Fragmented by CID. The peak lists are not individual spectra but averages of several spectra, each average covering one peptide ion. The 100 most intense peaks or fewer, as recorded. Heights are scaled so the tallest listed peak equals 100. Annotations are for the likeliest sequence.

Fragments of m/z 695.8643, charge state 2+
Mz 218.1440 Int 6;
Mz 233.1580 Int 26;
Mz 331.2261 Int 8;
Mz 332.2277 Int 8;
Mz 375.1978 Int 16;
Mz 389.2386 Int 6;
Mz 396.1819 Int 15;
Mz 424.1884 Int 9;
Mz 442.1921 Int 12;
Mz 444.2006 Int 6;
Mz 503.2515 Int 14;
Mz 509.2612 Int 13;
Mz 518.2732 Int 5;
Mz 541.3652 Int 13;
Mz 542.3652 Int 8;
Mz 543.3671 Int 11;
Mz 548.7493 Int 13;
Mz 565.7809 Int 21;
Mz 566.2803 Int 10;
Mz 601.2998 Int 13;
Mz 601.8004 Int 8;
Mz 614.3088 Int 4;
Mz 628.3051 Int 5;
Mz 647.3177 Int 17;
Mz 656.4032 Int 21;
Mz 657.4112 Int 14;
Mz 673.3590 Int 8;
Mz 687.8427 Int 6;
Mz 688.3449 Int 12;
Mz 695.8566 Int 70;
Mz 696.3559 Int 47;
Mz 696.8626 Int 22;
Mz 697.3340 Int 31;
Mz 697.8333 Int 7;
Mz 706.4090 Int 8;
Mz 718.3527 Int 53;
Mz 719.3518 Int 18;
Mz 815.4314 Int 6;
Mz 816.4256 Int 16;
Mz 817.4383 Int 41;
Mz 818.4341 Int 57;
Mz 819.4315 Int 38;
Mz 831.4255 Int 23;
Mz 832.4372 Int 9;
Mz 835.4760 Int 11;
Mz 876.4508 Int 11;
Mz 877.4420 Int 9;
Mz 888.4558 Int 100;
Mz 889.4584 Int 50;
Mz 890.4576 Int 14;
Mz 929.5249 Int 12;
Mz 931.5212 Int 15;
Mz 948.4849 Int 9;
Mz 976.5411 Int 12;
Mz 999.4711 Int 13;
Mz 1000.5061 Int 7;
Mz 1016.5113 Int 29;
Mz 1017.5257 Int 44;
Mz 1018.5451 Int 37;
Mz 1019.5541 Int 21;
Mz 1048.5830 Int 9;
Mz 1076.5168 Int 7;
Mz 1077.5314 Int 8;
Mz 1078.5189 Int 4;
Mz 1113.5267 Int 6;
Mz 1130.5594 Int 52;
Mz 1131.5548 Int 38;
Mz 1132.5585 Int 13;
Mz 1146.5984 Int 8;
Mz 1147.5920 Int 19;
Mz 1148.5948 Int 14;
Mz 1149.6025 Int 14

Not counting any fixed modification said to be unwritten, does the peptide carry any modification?
No, none.

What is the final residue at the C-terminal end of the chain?
Lysine, K.

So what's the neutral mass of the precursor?
1389.714 Da = 2 × (m/z − 1.00728).

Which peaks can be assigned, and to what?
389.2386 = y3 +LEK; 518.2732 = y4 +E; 647.3177 = y5 +E; 718.3527 = y6 +A; 831.4255 = y7 +L; 888.4558 = y8 +G; 1016.5113 = y9 +Q; 1130.5594 = y10 +N; 565.7809 = y10(2+); 375.1978 = b3 +FIN; 503.2515 = b4 +Q; 673.3590 = b6 +GL; 1113.5267 = y10-NH3; 233.1580 = a2; 695.8566 = prec(2+); 566.2803 = y10(2+) iso1; 696.3559 = prec(2+) iso1; 696.8626 = prec(2+) iso2; 719.3518 = y6 iso1; 832.4372 = y7 iso1; 889.4584 = y8 iso1; 890.4576 = y8 iso2; 1131.5548 = y10 iso1; 1132.5585 = y10 iso2

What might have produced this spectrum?
FINQGLAEELEK
Probability: 99%

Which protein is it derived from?
DNA-directed RNA polymerase subunit beta (rpoB, P16023), residues 26 to 37.